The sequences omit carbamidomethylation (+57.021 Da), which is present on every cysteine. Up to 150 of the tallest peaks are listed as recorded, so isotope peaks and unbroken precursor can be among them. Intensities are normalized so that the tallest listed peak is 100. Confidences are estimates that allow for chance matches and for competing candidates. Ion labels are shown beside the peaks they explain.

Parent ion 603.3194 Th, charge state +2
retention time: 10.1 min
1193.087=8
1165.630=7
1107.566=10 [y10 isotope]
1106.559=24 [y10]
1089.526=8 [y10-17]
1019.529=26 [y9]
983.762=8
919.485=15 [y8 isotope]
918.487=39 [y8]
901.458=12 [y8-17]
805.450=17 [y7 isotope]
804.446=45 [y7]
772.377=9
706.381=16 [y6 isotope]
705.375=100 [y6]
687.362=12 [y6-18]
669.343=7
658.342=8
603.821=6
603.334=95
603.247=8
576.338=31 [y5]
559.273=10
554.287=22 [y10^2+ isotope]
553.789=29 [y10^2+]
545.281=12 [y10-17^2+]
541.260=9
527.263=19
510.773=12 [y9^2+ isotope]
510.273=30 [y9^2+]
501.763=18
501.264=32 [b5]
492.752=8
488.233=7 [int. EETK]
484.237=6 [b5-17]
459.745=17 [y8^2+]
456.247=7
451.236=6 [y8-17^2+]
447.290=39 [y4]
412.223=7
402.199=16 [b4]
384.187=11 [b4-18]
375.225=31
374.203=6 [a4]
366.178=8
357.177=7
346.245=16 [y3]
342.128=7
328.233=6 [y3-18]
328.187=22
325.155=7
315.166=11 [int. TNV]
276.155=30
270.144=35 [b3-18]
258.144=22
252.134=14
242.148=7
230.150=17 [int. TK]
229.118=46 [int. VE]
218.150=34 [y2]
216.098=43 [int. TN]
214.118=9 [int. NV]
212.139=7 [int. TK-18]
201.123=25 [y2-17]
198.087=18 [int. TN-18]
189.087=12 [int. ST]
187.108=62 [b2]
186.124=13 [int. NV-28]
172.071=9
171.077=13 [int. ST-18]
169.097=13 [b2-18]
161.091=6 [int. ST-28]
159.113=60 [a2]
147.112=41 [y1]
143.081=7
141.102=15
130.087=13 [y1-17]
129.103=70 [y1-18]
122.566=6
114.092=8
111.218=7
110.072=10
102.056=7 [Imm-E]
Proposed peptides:
#1 VSTNVEETKAK (confidence 99%)
Mods: none
Molecular formula: C50H88N14O20
Calculated monoisotopic mass: 1204.6299 Da
Cleavages seen: 10 of 10
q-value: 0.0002
Protein's organism: Salmo salar
Residues the ladder does not order: none

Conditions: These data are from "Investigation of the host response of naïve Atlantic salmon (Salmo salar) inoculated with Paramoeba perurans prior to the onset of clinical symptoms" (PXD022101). The sample is from Salmo salar. Proteolysis: trypsin. Spectra were acquired by HCD fragmentation; the instrument was Q Exactive.